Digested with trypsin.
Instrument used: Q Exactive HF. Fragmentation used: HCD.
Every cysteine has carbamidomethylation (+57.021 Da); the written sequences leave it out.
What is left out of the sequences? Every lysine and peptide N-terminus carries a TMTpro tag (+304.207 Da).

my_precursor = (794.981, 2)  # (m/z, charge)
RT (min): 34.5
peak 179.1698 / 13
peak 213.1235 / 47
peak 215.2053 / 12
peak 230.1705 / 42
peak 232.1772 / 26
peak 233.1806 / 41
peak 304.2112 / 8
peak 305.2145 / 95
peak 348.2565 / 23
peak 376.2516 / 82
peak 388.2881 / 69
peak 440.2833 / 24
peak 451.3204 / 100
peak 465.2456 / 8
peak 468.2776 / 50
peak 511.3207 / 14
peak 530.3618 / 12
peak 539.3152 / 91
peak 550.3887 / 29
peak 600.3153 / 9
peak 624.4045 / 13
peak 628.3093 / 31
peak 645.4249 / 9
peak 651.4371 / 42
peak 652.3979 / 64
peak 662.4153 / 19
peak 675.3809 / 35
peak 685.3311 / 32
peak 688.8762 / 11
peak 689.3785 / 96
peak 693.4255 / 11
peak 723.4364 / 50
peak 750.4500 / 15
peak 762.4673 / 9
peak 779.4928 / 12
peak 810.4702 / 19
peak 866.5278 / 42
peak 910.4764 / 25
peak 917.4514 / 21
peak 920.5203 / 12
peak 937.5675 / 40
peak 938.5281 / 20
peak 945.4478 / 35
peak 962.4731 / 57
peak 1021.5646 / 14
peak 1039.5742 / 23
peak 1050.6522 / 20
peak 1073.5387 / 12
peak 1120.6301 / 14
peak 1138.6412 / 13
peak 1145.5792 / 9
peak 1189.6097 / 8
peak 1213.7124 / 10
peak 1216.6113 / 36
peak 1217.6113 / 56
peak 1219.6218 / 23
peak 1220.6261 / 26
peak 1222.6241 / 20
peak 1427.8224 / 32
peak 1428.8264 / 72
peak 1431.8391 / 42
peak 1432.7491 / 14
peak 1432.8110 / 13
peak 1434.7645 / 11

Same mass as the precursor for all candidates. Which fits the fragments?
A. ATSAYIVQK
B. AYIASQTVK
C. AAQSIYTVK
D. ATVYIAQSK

B
Matched b and y ion counts: 4 for A, 16 for B, 8 for C and 4 for D.

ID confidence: 0.99
Peak annotations:
451.3204,y1+
305.2145,cleaved tag
539.3152,b2+
376.2516,b1+
652.3979,b3+
723.4364,b4+
651.4371,y3+
866.5278,y5+
937.5675,y6+
550.3887,y2+
348.2565,a1+
1039.5742,b7+
1050.6522,y7+
938.5281,b6+
810.4702,b5+
1120.6301,b8-H2O+
1021.5646,b7-H2O+
511.3207,a2+
624.4045,a3+
1138.6412,b8+
779.4928,y4+
920.5203,b6-H2O+
1213.7124,y8+
762.4673,y4-NH3+